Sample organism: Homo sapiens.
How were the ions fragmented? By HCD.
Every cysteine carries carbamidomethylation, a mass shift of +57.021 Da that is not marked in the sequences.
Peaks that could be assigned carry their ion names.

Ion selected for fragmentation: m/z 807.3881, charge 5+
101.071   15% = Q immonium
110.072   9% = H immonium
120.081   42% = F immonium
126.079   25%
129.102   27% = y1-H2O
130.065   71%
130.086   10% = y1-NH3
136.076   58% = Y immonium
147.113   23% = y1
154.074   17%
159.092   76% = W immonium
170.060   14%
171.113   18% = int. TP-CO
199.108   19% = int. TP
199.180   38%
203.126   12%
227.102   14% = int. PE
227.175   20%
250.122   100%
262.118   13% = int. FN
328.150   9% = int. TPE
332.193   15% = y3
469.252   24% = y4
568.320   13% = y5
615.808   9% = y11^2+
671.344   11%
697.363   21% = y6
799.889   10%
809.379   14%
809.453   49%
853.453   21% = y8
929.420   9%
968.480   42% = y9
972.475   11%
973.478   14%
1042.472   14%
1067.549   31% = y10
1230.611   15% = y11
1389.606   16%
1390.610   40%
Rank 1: SRTPEVTCVVVDVSQEDPEVQFNWYVDGVEVHNAK as its M+1 isotope
How sure: highly likely, 90%
Molecular formula: C176H267N47O60S
Cleavages seen: 9 of 34
Protein: Immunoglobulin heavy constant gamma 4 (IGHG4, P01861)
Residues: 134-168
Organism: Homo sapiens
Neutral mass: 4031.904 Da (M+1 peak)